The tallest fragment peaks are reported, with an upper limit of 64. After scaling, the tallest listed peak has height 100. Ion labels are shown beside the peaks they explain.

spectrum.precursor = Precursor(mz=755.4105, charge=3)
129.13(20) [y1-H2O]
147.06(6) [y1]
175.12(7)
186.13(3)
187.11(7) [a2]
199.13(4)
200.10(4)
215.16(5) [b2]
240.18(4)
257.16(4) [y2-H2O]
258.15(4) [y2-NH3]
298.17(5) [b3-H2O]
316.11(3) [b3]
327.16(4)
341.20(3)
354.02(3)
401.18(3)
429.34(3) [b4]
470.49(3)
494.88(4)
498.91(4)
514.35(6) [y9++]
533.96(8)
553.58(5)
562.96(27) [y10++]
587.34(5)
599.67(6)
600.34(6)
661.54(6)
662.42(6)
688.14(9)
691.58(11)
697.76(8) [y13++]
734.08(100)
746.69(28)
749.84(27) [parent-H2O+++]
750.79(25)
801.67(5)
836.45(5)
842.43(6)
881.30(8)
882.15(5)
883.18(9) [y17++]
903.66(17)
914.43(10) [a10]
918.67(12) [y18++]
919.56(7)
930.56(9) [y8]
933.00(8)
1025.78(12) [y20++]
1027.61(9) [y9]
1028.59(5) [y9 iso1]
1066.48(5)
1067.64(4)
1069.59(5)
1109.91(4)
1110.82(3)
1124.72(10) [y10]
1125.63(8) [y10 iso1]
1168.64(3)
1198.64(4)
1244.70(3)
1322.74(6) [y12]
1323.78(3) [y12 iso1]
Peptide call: LTTLANGEAAPTPPPDSEVKKK
Assignment confidence: very likely
Competing matches: -
Mods: none
Formula: C99H166N26O34
Mass error: +1.6 ppm
Protein: ATP-dependent RNA helicase DDX18 (Ddx18, Q8K363)

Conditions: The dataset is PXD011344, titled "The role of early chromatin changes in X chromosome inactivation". The biological material was derived from Mus musculus. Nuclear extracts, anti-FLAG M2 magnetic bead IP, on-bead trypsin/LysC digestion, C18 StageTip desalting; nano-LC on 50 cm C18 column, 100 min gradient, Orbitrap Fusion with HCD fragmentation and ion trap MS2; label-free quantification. The sample: strain: TX1072 female embryonic stem cell line or derived clone; material: embryonic stem cell nuclear extract; extract: anti-FLAG immunoprecipitation, on-bead digest. Protein cleavage by trypsin. Recorded with HCD fragmentation (instrument: Orbitrap Fusion). Fragment masses are of low resolution, good to about 0.5 m/z.